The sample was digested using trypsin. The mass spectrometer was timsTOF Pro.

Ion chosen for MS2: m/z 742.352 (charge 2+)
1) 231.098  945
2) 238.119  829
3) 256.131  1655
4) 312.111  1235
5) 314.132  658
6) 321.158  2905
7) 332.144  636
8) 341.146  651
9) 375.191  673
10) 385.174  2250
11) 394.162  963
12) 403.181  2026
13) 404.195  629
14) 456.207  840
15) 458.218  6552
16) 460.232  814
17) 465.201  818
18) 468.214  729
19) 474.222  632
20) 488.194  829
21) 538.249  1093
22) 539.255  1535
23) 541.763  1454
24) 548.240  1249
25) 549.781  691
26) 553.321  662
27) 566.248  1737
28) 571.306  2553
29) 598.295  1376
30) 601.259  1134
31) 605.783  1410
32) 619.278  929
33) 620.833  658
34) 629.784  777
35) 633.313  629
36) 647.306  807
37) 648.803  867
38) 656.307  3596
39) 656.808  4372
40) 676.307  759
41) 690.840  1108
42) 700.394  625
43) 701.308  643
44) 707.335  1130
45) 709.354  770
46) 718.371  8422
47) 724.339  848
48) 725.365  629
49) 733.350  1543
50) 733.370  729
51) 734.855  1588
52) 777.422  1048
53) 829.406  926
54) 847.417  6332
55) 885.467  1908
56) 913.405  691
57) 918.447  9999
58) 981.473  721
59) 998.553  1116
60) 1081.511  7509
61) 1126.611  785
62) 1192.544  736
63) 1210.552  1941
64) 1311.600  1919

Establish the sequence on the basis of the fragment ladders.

Precursor m/z 742.352, charge 2+, neutral mass 1482.689 Da.

Series: y; read from: C-terminus; start: water plus a proton (19.018):
y2 321.158: +302.140 = a mass that would fit C(+71.04) + K
y3 458.218: +137.060 = H
y4 571.306: +113.088 = L/I
y5 718.371: +147.065 = F
y6 847.417: +129.046 = E
y7 918.447: +71.030 = A
y8 1081.511: +163.064 = Y
y9 1210.552: +129.041 = E
y10 1311.600: +101.048 = T
Subtracting the last y ion from MH+: 172.10 = a mass that would fit A + T

The b ions, taken from the N-terminus, build up from a proton (1.007):
b(n) 403.181: +402.174 = a gap that this step does not resolve
b(n) 566.248: +163.067 = Y
b(n) 913.405: +347.157 = a gap that this step does not resolve

These steps get as far as <gap 172.10>TEYAEFLH<gap 302.140>, leaving the gaps open. Any L could be I.

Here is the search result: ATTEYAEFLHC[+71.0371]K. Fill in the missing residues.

AT weighs 172.085, for the gap of 172.10.
C[+71.0371]K weighs 302.141, for the gap of 302.140.
The whole peptide comes to 1482.681 Da, against 1482.689 measured.

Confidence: 99%
Matched peaks: 321.16 = y2 | 458.22 = y3 | 571.31 = y4 | 718.37 = y5 | 847.42 = y6 | 918.45 = y7 | 1081.51 = y8 | 1210.55 = y9 | 605.78 = y9++ | 1311.60 = y10 | 656.31 = y10++ | 403.18 = b4 | 566.25 = b5 | 913.41 = b8 | 829.41 = y6-H2O | 1192.54 = y9-H2O | 647.31 = y10-H2O++ | 256.13 = b3-H2O | 385.17 = b4-H2O | 548.24 = b5-H2O | 619.28 = b6-H2O | 538.25 = a5 | 733.35 = prec-H2O++ | 231.10 = internal-TE | 312.11 = internal-HC[+71.0371] | 332.14 = internal-TTE | 394.16 = internal-TEY | 465.20 = internal-TEYA | 656.81 = y10++ isotope